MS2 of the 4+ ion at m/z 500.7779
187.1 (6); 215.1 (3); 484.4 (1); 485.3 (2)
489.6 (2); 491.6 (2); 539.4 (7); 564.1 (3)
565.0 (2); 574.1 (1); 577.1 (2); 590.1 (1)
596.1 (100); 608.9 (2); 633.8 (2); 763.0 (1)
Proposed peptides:
  TIGILTK[Carbamidomethyl]PDLVDKGTEDK (10%)
  TIGILTKPDLVDKGTE[Carbamidomethyl]DK (5%)
  TIGILTKPDLVDK[Carbamidomethyl]GTEDK (5%)
  [Carbamidomethyl]-TIGILTKPDLVDKGTEDK (5%)
The doubt is over which residue is modified.
Precursor neutral mass: 1999.082 Da
Labelled peaks for the first candidate:
| m/z | ion |
|---|---|
| 187.1 | a2 |
| 215.1 | b2 |
| 539.4 | y14+++ |
| 596.1 | y16+++ or b11-H2O++ |
| 633.8 | y17+++ |

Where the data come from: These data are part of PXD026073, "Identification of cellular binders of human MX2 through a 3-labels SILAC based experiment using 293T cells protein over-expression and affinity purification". Species of origin: Homo sapiens. The study searches for cellular proteins that bind the interferon-induced antiviral protein MX2 in human 293T cells. Tagged MX2, MX1, the MX2 R11-13A mutant, GFP or GFP fused to the MX2 amino-terminal domain, or empty vector were over-expressed in cells labelled by 3-plex SILAC, affinity purified, pooled and compared by binding protein ratios. Peptides were generated by digestion with trypsin. What were the spectra measured on? LTQ Orbitrap Velos. Low-resolution MS/MS; allow 0.5 m/z on fragment masses.